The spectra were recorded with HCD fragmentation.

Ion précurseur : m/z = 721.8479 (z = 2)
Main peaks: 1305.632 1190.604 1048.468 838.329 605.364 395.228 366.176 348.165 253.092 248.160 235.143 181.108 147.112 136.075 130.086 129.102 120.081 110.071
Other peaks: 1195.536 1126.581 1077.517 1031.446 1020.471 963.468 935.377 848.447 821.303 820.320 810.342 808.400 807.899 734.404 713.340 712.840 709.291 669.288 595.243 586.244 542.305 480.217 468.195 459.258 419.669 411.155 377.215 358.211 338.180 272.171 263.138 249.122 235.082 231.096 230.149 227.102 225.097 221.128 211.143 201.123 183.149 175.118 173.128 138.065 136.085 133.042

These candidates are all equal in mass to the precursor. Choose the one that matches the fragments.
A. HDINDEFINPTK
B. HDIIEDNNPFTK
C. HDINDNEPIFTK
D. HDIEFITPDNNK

C fits best. Matching the b and y ions to the spectrum gives 13 for A, 10 for B, 21 for C and 6 for D.

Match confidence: near certain
Labelled peaks:
110.07  immonium H
120.08  immonium F
129.10  y1-H2O
130.09  y1-NH3
147.11  y1
183.15  int. PI-CO
211.14  int. PI
221.13  int. FT-CO
225.10  a2
227.10  int. EP
230.15  y2-H2O
235.08  b2-H2O
248.16  y2
249.12  int. FT
253.09  b2
338.18  a3
348.17  b3-H2O
358.21  int. PIF
366.18  b3
377.22  y3-H2O
395.23  y3
411.16  b7-NH3++
419.67  b7++
459.26  int. PIFT
468.20  b8++
480.22  b4
595.24  b5
605.36  y5
709.29  b6
712.84  p-H2O++
713.34  p-NH3++
734.40  y6
820.32  b7-H2O
821.30  b7-NH3
838.33  b7
848.45  y7
935.38  b8
963.47  y8
1020.47  a9
1031.45  b9-NH3
1048.47  b9
1077.52  y9
1190.60  y10
1195.54  b10
1305.63  y11